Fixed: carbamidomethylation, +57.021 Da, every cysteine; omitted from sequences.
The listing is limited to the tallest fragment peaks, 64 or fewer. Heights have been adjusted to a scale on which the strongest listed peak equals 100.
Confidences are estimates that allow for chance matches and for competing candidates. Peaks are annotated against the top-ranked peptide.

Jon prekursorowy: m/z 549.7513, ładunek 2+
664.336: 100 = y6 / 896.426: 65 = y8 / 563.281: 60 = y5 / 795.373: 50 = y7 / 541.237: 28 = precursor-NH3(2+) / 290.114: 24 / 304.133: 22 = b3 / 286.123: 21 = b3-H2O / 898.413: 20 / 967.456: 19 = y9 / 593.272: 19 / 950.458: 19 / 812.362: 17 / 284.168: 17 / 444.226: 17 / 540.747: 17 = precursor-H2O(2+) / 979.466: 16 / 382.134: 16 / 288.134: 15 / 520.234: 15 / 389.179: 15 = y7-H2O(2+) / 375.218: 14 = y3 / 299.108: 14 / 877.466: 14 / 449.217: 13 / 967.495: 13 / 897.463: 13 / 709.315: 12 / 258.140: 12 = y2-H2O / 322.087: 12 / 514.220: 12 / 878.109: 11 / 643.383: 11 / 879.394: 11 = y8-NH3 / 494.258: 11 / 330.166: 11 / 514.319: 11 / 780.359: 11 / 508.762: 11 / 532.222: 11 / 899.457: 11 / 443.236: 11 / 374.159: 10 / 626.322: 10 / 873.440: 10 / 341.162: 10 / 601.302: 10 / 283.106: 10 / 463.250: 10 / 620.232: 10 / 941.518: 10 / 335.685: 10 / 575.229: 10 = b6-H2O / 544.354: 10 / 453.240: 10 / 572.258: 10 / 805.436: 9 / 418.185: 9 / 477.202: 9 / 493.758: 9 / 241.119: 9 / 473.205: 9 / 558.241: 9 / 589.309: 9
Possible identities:
#1 MATMTGMVEK (0.99)
Modified residues: none | Molecular formula: C44H79N11O15S3 | Matched intensity: 42% | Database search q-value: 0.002 | Protein's organism: Caulobacter vibrioides | Observed mass: 1097.488 Da

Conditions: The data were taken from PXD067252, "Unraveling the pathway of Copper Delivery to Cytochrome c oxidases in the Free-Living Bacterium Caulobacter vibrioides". Taxonomy: Caulobacter vibrioides NA1000. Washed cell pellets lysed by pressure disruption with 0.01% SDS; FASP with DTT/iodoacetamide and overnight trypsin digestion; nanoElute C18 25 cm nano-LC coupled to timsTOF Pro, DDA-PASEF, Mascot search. Protein cleavage by trypsin. Analysis was carried out on timsTOF Pro.